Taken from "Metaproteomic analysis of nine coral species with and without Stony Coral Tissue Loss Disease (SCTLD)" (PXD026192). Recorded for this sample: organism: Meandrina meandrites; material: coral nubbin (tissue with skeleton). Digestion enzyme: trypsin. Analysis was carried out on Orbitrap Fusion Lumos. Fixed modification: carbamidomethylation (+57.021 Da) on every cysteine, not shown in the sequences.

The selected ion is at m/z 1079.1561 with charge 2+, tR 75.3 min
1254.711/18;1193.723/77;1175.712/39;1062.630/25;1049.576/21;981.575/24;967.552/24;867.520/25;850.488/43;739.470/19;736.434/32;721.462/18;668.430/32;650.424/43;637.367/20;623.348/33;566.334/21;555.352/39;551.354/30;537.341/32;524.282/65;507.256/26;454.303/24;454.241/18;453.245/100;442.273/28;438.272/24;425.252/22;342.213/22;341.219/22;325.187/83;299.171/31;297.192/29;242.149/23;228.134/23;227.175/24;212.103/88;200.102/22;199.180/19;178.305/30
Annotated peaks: 227.18 (b2 +LL); 454.30 (b5 +AGV); 555.35 (b6 +T); 668.43 (b7 +I); 739.47 (b8 +A); 867.52 (b9 +Q); 981.58 (b11 +GG); 1193.72 (b13 +VL); 537.34 (b6-H2O); 650.42 (b7-H2O); 721.46 (b8-H2O); 850.49 (b9-NH3); 1062.63 (b12-H2O); 1175.71 (b13-H2O); 199.18 (a2); 228.13 (internal-AGV); 242.15 (internal-LAG); 299.17 (internal-QAV); 325.19 (internal-LPN); 341.22 (internal-LAGV); 438.27 (internal-LPNI); 453.25 (internal-PNIQ); 524.28 (internal-PNIQA); 623.35 (internal-PNIQAV)
Assignment: LLAGVTIAQGGVLPNIQAVLLP 90%
Elemental formula: C100H173N25O27
Theoretical neutral mass: 2156.2933 Da
Precursor mass error: +2.0 ppm
Explained intensity: 66%
Observed mass: 2156.298 Da
Peptide ends: one end was not made by the enzyme
Residues the ladder does not order: A3-V5, V12-L13, P14-P22